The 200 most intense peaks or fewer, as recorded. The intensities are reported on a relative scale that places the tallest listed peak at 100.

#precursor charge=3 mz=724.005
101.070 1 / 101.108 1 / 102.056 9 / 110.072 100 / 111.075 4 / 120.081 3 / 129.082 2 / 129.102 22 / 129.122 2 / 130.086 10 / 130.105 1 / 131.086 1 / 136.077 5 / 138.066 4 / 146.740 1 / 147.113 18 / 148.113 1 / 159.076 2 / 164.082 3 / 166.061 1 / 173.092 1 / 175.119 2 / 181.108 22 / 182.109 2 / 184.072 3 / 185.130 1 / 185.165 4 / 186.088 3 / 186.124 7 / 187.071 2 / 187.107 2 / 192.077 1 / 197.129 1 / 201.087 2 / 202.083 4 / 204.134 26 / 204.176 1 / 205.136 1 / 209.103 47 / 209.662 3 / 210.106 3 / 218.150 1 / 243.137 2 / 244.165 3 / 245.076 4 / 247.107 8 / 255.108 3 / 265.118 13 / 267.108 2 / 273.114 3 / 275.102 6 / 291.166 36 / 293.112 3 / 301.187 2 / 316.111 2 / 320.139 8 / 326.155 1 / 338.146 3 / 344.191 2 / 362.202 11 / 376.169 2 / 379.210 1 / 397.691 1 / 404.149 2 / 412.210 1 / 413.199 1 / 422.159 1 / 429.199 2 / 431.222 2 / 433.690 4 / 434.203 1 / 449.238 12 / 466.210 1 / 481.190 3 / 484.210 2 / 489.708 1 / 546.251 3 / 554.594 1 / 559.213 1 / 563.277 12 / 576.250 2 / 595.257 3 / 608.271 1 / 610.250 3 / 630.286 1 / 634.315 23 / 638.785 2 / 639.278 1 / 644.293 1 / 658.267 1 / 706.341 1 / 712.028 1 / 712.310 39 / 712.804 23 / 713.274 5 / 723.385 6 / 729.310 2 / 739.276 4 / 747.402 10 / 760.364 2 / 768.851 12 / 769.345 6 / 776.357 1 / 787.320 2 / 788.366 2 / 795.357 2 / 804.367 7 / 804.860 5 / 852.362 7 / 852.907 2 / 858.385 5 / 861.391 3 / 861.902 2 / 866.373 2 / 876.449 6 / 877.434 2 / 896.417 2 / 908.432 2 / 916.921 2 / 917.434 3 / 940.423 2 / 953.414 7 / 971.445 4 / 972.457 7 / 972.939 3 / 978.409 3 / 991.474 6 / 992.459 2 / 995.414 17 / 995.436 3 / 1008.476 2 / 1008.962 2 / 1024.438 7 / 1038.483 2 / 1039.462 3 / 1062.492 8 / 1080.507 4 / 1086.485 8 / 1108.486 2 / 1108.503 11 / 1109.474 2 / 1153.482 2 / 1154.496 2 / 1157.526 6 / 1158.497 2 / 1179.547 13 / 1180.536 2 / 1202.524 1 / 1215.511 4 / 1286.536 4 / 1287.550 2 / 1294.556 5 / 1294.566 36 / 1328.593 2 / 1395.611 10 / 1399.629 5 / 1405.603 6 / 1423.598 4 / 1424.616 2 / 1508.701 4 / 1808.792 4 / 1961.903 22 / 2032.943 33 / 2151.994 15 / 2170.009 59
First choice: HAEQERDELADEIANSASGK
Est. probability: 99%
Monoisotopic mass: 2168.9934 Da | Bonds covered: 18 of 19 | Protein: Myosin-10 (Myh10, Q9JLT0) | Position in protein: 1705-1724
Fragment annotation:
immonium Q 101.07
immonium K 101.11
immonium E 102.06
immonium H 110.07
immonium H+i 111.08
y1-18 129.10
y1-17 130.09
y1-18+i 130.11
y1 147.11
int. SA 159.08
y4-17^2 173.09
a2 181.11
int. NS-18 184.07
int. LA 185.13
int. AN 186.09
y2-18 186.12
int. AD 187.07
y2-17 187.11
int. AE 201.09
int. NS 202.08
y2 204.13
y2+i 205.14
b2 209.10
b2+i 210.11
int. DE 245.08
y3 291.17
b3-18 320.14
b3 338.15
y4-18 344.19
y4 362.20
int. DELA 429.20
y5-18 431.22
b7^2 433.69
y5 449.24
b4 466.21
b8-17^2 489.71
y6-17 546.25
y6 563.28
b5 595.26
y7 634.32
b11-18^2 638.79
b11-17^2 639.28
b12^2 712.31
y8 747.40
b13^2 768.85
b13^2+i 769.35
b14-18^2 795.36
b14^2 804.37
y16^2 852.91
b15^2 861.39
b7 866.37
y9 876.45
y17-17^2 908.43
y17^2 916.92
b17^2 940.42
y18-18^2 972.46
y18-17^2 972.94
b8-17 978.41
y10 991.47
b8 995.41
y19-17^2 1008.48
y11 1062.49
a9 1080.51
b9 1108.50
b10 1179.55
b11 1294.57
a12 1395.61
b12-18 1405.60
b12 1423.60
b16 1808.79
y18 1961.90
y19 2032.94
prec 2170.01

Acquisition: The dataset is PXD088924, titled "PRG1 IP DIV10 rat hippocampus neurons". The sample was obtained from Rattus norvegicus. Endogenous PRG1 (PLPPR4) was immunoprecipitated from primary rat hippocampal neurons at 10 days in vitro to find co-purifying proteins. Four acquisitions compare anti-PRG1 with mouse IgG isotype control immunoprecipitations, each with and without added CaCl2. The sample: material: primary hippocampal neurons, immunoprecipitate; time: 10 days in vitro. Cleavage enzyme: trypsin. The mass spectrometer used for acquisition was Q Exactive HF-X. Multiply charged fragments may be listed at their singly charged m/z, since the data were charge-deconvoluted.